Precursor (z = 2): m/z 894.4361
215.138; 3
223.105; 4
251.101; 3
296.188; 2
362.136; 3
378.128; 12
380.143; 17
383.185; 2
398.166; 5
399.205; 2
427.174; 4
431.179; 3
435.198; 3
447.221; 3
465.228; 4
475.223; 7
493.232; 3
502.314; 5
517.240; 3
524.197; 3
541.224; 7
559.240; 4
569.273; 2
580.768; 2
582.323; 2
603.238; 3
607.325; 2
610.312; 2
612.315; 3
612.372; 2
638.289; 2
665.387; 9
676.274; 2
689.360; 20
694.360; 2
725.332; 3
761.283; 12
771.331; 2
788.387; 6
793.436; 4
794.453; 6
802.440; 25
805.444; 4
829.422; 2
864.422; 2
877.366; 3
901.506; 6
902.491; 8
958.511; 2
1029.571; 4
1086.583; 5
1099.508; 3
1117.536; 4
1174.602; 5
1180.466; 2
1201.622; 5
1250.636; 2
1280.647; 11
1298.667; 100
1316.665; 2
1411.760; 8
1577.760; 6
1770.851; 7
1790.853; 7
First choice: LEDNSLC[Carbamidomethyl]YQYLEIK
Assignment confidence: good
Mods: carbamidomethylation on C7 | Elemental formula: C79H122N18O27S | Calculated monoisotopic mass: 1786.8448 Da | Mass error: +7.2 ppm | Cleavages seen: 5 of 13 | Protein's organism: Mus musculus | Precursor neutral mass: 1786.858 Da | Order taken from the database: L1-N4, L6-Y8, L11-K14
What each peak is: {"215.14": "a2", "502.31": "y4", "541.22": "b5-18", "559.24": "b5", "665.39": "y5", "793.44": "y6", "1099.51": "y8-17", "1298.67": "y10-18", "1316.67": "y10"}

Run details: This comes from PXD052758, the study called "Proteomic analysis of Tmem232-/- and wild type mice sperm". Taxonomy: Mus musculus. Experimental condition: material: sperm from caudal epididymis; time: 8 weeks old; multiplexed genotypes: Tmem232 knockout and wild type. Enzyme used for proteolysis: trypsin. Acquired on timsTOF Pro. The software merged each recognised isotope cluster into one peak at charge 1.